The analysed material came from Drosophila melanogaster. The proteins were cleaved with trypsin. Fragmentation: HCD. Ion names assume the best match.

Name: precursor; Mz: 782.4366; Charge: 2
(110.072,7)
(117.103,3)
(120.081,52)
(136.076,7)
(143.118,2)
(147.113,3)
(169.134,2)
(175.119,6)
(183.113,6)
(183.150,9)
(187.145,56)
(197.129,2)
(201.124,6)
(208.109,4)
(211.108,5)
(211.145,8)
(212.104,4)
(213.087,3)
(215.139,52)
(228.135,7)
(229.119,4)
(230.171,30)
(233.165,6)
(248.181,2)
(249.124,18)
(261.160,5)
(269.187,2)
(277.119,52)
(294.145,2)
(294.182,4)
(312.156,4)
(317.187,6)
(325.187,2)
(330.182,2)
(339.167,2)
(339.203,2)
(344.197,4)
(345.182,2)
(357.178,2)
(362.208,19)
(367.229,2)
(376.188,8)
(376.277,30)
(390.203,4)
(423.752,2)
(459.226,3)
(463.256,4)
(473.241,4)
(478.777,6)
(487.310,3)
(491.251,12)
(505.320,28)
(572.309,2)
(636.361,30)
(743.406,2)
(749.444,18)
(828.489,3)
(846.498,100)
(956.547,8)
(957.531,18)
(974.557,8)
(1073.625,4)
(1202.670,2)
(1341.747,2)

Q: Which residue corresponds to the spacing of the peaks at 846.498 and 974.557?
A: The difference is 128.059, which corresponds to glutamine (Q), residue mass 128.059.

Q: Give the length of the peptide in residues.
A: 11 residues.

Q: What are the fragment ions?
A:
y1 +K[TMT6plex]	376.277
y2 +E	505.320
y3 +M	636.361
y4 +L	749.444
y5 +P	846.498
y5++	423.752
y6 +Q	974.557
y7 +V	1073.625
y8 +E	1202.670
b2 +TL	215.139
b3 +F	362.208
b4 +E	491.251
y2-H2O	487.310
y5-H2O	828.489
y6-H2O	956.547
y6-NH3	957.531
y6-H2O++	478.777
b2-H2O	197.129
b3-H2O	344.197
b4-H2O	473.241
b5-H2O	572.309
a2	187.145
a4	463.256
int PL-CO	183.150
int EV-CO	201.124
int EV-H2O	211.108
int PL	211.145
int VQ	228.135
int EV	229.119
int LF-CO	233.165
int FE-CO	249.124
int LF	261.160
int FE	277.119
int VQP	325.187
int EVQ-H2O	339.167
int QPL	339.203
int EVQ	357.178
int FEV	376.188
int LFE	390.203
immonium F	120.081
cleaved tag	230.171

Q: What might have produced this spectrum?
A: TLFEVQPLMEK[TMT6plex], 0.99

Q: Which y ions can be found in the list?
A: y1, y2, y3, y4, y5, y6, y7 and y8.